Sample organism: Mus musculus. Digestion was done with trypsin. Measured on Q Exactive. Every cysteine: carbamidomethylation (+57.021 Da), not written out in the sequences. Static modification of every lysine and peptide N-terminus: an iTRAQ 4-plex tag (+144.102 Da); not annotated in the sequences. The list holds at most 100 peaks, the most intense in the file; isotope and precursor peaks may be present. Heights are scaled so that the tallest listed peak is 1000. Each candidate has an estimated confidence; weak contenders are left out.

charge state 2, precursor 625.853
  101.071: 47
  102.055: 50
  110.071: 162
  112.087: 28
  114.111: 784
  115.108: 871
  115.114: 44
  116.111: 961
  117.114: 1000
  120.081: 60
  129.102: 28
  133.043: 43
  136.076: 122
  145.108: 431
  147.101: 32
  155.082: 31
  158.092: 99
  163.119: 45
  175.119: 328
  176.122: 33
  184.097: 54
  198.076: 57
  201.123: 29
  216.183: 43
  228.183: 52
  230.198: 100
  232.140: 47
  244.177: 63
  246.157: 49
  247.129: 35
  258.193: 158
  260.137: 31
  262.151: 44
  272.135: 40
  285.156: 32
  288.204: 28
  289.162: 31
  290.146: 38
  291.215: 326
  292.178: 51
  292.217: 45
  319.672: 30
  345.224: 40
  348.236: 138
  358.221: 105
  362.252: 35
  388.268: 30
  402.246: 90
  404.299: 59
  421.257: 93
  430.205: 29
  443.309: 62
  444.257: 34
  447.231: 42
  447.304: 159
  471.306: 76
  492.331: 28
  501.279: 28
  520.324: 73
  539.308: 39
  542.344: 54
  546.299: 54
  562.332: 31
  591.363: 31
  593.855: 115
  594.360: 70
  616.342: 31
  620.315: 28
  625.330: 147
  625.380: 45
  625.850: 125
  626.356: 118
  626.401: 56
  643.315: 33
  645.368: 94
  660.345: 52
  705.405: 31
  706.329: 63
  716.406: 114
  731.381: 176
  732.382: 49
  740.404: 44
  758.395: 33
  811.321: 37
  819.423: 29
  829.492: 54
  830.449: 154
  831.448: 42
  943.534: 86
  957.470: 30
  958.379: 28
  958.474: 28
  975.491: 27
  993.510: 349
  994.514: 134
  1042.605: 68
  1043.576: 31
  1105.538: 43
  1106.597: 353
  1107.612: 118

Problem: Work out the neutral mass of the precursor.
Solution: Multiplying (m/z − 1.00728) by 2 gives a neutral mass of 1249.691 Da.

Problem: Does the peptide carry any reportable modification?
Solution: None to report.

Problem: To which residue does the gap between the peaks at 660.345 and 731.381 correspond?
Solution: The peaks are 71.036 apart, matching alanine (A) with residue mass 71.037.

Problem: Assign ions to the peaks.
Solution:
y1 +R	175.119
y2 +N	289.162
y4 +GT	447.231
y5 +V	546.299
y6 +N	660.345
y7 +A	731.381
y8 +V	830.449
y9 +Y	993.510
b1 +L	258.193
b2 +Y	421.257
b3 +V	520.324
b4 +A	591.363
b5 +N	705.405
y1-NH3	158.092
y2-NH3	272.135
y4-NH3	430.205
y6-NH3	643.315
a1	230.198
a3	492.331
precursor++	625.850
int(VAN)	285.156
immonium R-NH3	112.087
immonium Y	136.076
cleaved tag	145.108
reporter ion	114.111
reporter ion	115.108
reporter ion	115.114
reporter ion	116.111
reporter ion	117.114
y1 isotope	176.122
precursor++ isotope	626.356
y7 isotope	732.382
y8 isotope	831.448
y9 isotope	994.514

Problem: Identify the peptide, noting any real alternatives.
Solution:
1) LYVANVGTNR | 99%

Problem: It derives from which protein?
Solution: TGF-beta-activated kinase 1 and MAP3K7-binding protein 1 (Tab1, Q8CF89), residues 178 to 187.

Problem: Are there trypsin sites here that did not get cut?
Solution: The peptide contains none.

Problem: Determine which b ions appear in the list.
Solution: b1, b2, b3, b4 and b5.

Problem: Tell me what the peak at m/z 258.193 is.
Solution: Peak m/z 258.193 -> b1: the first residue (L), charge 1+.